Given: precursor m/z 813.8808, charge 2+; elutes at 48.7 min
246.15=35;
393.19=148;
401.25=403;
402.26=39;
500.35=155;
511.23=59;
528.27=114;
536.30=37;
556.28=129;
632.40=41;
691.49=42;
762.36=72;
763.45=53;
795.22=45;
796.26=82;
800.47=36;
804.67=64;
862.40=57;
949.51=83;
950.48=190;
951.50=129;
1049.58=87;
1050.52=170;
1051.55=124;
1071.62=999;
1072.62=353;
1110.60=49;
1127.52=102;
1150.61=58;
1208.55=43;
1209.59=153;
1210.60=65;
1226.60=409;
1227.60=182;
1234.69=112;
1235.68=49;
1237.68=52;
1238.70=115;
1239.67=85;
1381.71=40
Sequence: MNFYPSSSNVVPER [90%]
Mods: none; Formula: C71H107N19O23S; Theoretical neutral mass: 1625.7508 Da; Matched intensity: 70%; Bonds covered: 6 of 13; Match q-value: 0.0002; Measured neutral mass: 1625.747 Da; Stretches of unproven order: M1-N2, P5-S7, S8-V10, P12-R14
Matched peaks: 401.25: y3 +PER | 500.35: y4 +V | 800.47: y7 +SNV | 1071.62: y10 +PSS | 536.30: y10++ | 1234.69: y11 +Y | 1381.71: y12 +F | 691.49: y12++ | 246.15: b2 +MN | 393.19: b3 +F | 556.28: b4 +Y | 1127.52: b10 | 1226.60: b11 +V | 1110.60: b10-NH3 | 1208.55: b11-H2O | 1209.59: b11-NH3 | 528.27: a4 | 402.26: y3 M+1 | 1072.62: y10 M+1 | 1210.60: b11-NH3 M+1 | 1227.60: b11 M+1 | 1235.68: y11 M+1

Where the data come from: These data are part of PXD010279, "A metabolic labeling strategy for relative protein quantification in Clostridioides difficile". Taxonomy: Clostridioides difficile 630. Digestion of the proteins employed trypsin. MS2 spectra: CID, acquired on LTQ Orbitrap Velos. Fragment tolerance: 0.5 m/z.